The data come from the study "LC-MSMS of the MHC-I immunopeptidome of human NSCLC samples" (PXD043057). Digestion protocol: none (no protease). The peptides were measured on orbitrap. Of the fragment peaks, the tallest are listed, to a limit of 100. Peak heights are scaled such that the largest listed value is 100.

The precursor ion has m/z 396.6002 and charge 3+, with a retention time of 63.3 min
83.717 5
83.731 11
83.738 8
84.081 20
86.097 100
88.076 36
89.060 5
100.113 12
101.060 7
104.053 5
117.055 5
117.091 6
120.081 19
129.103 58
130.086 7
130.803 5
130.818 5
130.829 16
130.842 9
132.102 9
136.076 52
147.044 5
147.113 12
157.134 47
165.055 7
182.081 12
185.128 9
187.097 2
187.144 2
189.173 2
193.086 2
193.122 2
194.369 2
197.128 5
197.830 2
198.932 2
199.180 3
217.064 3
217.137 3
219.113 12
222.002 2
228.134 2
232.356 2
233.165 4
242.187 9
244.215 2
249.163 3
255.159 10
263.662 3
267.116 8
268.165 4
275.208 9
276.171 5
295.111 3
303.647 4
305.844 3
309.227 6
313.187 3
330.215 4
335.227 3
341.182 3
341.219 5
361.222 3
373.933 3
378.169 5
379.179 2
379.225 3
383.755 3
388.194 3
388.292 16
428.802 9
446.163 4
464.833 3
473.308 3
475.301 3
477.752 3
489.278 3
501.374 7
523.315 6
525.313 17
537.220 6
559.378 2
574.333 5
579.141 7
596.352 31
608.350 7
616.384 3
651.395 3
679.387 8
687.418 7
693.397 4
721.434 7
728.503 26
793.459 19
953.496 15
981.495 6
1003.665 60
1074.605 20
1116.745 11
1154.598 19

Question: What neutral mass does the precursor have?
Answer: (m/z − 1.00728) × 3 = 1186.779 Da.

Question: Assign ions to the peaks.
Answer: 84.081 K-17 immonium, 86.097 L/I immonium, 120.081 F immonium, 129.103 y1-18, 130.086 y1-17, 147.113 y1, 157.134 a2, 185.128 b2, 275.208 y2, 335.227 y8(3+), 341.219 NLL internal, 388.292 y3, 428.802 y7(2+), 501.374 y4, 574.333 b5, 687.418 b6, 728.503 y6, 1003.665 y8, 1116.745 y9

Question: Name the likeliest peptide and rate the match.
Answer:
1. ALFKNLLLKK	99%